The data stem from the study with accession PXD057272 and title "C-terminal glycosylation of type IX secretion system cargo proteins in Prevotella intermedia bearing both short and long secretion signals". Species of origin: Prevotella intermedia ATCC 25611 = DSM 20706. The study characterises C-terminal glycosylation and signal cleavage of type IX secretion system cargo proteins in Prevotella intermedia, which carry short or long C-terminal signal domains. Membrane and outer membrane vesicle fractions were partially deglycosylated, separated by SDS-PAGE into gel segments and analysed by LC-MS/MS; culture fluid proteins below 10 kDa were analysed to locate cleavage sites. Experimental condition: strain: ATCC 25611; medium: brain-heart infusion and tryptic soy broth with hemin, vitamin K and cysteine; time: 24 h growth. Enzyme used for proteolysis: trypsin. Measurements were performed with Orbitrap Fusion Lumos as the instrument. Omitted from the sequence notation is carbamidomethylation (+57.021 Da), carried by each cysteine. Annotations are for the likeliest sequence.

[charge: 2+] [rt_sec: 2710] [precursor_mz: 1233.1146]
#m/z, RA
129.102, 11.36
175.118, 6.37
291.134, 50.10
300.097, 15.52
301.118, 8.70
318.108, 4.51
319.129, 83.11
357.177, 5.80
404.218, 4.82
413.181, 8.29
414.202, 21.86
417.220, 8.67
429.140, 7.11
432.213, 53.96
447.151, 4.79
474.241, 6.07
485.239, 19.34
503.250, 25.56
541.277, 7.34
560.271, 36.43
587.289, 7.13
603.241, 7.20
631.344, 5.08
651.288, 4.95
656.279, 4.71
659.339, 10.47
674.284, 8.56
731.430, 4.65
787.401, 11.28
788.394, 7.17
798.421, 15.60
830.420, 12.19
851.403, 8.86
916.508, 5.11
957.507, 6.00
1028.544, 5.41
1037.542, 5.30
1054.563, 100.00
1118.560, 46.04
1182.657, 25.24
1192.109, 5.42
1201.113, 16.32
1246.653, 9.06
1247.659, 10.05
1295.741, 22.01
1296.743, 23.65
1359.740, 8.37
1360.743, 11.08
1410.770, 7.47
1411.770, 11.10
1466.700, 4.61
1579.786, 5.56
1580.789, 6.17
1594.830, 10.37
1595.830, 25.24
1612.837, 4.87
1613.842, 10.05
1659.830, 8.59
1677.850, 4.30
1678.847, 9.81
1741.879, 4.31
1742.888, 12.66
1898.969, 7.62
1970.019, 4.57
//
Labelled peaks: 129.102 y1-H2O; 731.430 y6; 916.508 y8; 1466.700 y12; 1579.786 y13; 1580.789 y13 M+1; 1678.847 y14
Assignment: STGLADEIVIEEYEGQKIDDIK (confidence 60%); alternatively other (confidence 40%)
Precursor neutral mass: 2464.215 Da